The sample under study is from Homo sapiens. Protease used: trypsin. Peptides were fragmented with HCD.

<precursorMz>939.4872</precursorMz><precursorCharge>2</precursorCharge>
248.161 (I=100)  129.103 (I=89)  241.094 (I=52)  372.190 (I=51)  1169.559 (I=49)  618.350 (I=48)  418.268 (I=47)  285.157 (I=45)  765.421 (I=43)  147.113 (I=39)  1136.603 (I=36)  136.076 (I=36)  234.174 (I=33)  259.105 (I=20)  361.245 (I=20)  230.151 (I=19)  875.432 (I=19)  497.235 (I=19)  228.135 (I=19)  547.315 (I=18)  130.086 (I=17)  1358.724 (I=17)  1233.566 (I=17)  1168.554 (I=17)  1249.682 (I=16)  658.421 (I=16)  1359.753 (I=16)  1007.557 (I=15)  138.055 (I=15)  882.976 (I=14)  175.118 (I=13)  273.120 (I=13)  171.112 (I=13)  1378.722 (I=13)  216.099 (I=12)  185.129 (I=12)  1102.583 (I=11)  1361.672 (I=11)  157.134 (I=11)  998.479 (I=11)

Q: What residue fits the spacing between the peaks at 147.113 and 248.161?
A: The observed gap, 101.048, agrees with the residue mass of threonine (T), 101.048.

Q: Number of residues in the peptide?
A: 17 amino acid residues.

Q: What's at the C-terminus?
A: It is lysine (K).

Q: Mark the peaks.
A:
y1 +K: 147.11
y2 +T: 248.16
y3 +I: 361.25
y4 +G: 418.27
y5 +E: 547.32
y6 +A: 618.35
y7 +F: 765.42
y9 +NK: 1007.56
y10 +E: 1136.60
y11 +L: 1249.68
y12 +E: 1378.72
b2 +[Carbamyl]-AI: 228.14
b3 +G: 285.16
y1-H2O: 129.10
y1-NH3: 130.09
y2-H2O: 230.15
int. IG: 171.11
int. NT: 216.10
int. GNT: 273.12
int. ENK: 372.19

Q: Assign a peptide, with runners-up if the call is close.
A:
1. [Carbamyl]-AIGNTELENKFAEGITK, high

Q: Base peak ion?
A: The signal at m/z 248.161 corresponds to y2, namely the last 2 residues (TK), charge 1+.